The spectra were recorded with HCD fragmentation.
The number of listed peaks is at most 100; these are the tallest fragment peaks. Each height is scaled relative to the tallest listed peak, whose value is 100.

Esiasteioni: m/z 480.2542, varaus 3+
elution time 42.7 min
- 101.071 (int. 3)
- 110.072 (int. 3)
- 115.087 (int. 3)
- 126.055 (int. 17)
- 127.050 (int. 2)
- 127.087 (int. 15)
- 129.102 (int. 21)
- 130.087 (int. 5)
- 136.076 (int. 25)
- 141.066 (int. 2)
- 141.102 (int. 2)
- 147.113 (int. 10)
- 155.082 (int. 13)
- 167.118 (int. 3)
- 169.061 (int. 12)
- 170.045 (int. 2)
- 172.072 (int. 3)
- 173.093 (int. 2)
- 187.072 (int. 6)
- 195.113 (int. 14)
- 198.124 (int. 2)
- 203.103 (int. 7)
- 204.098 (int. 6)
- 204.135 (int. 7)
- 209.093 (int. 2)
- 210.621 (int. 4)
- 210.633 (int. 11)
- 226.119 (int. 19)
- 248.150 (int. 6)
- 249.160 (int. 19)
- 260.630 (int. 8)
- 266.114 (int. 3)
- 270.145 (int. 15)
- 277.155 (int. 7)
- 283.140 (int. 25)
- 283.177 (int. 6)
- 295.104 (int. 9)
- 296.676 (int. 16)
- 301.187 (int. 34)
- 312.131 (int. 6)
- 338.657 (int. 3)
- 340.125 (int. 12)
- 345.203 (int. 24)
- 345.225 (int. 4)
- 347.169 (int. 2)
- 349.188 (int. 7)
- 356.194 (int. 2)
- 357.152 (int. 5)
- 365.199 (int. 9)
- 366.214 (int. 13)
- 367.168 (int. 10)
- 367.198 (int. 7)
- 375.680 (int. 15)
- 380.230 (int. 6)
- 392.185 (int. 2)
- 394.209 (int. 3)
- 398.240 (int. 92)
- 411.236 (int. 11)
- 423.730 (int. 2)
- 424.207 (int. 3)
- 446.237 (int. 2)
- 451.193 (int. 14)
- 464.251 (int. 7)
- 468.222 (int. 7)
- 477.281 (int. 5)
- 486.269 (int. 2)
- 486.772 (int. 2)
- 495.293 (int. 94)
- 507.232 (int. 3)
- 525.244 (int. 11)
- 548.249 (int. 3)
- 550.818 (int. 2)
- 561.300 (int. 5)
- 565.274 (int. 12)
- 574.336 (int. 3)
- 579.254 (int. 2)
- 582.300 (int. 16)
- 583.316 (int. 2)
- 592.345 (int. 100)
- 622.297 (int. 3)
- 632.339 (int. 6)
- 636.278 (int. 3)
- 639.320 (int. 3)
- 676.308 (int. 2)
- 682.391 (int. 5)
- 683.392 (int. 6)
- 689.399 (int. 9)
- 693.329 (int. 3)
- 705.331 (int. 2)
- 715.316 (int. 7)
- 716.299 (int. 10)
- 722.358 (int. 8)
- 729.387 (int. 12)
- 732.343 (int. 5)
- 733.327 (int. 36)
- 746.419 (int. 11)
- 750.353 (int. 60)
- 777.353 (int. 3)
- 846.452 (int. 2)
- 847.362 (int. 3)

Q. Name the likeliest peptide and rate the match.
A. [Gln->pyro-Glu]-QGGNKPQGPPPPPGK
P(correct): 99%

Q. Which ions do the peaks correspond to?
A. 101.071 = imm. Q, 127.087 = internal-GP-CO, 129.102 = y1-H2O, 130.087 = y1-NH3, 141.066 = a2, 147.113 = y1, 155.082 = internal-GP, 167.118 = internal-PP-CO, 169.061 = b2, 172.072 = internal-GN, 195.113 = internal-PP, 198.124 = internal-PQ-CO, 204.135 = y2, 226.119 = internal-PQ, 248.150 = y5 2+, 283.140 = b6 2+, 283.177 = y3-H2O, 296.676 = y6 2+, 301.187 = y3, 312.131 = a4, 338.657 = b7-NH3 2+, 340.125 = b4, 345.203 = y7 2+, 347.169 = b7 2+, 349.188 = internal-GPPP, 365.199 = y8-NH3 2+, 367.168 = b8-NH3 2+, 375.680 = b8 2+, 380.230 = y4-H2O, 398.240 = y4, 411.236 = internal-KPQG, 424.207 = b9 2+, 446.237 = internal-PPPPG, 451.193 = b5-NH3, 468.222 = b5, 486.269 = y10 2+, 486.772 = y10 2+ isotope, 495.293 = y5, 548.249 = b6-NH3, 565.274 = b6, 592.345 = y6, 676.308 = b7-NH3, 689.399 = y7, 693.329 = b7, 722.358 = a8, 729.387 = y8-NH3, 732.343 = b8-H2O, 733.327 = b8-NH3, 746.419 = y8, 750.353 = b8